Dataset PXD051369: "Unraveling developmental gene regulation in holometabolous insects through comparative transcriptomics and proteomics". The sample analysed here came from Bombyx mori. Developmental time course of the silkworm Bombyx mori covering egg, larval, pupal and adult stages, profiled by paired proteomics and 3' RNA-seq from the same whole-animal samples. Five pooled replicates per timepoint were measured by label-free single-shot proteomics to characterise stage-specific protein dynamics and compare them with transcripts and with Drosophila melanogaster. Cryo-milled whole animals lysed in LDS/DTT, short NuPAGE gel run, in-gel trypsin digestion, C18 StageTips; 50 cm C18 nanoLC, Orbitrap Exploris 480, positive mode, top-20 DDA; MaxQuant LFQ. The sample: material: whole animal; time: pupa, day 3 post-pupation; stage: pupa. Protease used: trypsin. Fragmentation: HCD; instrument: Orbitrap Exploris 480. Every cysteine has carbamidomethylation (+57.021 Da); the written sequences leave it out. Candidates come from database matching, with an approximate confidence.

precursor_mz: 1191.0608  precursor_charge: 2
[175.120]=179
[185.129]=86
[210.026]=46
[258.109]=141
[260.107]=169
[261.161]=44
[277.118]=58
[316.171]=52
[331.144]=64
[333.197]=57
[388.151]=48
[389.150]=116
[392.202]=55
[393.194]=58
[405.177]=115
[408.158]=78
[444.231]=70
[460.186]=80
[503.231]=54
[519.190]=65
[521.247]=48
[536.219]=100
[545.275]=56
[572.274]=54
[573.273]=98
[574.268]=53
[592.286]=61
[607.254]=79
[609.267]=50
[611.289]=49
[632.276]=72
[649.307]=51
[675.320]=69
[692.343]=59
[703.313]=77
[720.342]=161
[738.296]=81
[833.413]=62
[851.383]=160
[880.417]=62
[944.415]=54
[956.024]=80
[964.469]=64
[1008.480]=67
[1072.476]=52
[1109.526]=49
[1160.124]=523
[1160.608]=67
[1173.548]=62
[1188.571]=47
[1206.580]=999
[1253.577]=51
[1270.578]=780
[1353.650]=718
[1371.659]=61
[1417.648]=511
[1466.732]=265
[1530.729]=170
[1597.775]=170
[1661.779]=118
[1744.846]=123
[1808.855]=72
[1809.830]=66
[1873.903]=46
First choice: LAMQEFMIFPTGASTFSEAM[+15.9949]R - probable, 90%
Elemental formula: C105H161N25O32S3; Theoretical neutral mass: 2380.0902 Da; Error: +7.1 ppm; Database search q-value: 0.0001; Precursor neutral mass: 2380.107 Da; Order not shown by the fragments: L1-A2, P10-T11, G12-A13, S14-F16, S17-E18, A19-M20
Identified fragments: 175.120 (y1); 185.129 (b2); 316.171 (b3); 331.144 (int(AMQ)); 389.150 (int(MQE)); 392.202 (int(FMI)); 393.194 (y3); 405.177 (int(QEF)); 408.158 (int(EFM)); 444.231 (b4); 460.186 (int(AMQE)); 521.247 (int(EFMI)); 536.219 (int(MQEF)); 545.275 (a5); 573.273 (b5); 609.267 (y5); 692.343 (a6); 703.313 (b6-NH3); 720.342 (b6); 851.383 (b7); 880.417 (y8-CH4SO); 944.415 (y8); 964.469 (b8); 1008.480 (y10-CH4SO); 1072.476 (y10); 1109.526 (y11-CH4SO); 1206.580 (y12-CH4SO); 1270.578 (y12); 1353.650 (y13-CH4SO); 1417.648 (y13); 1466.732 (y14-CH4SO); 1530.729 (y14); 1597.775 (y15-CH4SO); 1661.779 (y15); 1744.846 (y16-CH4SO); 1808.855 (y16)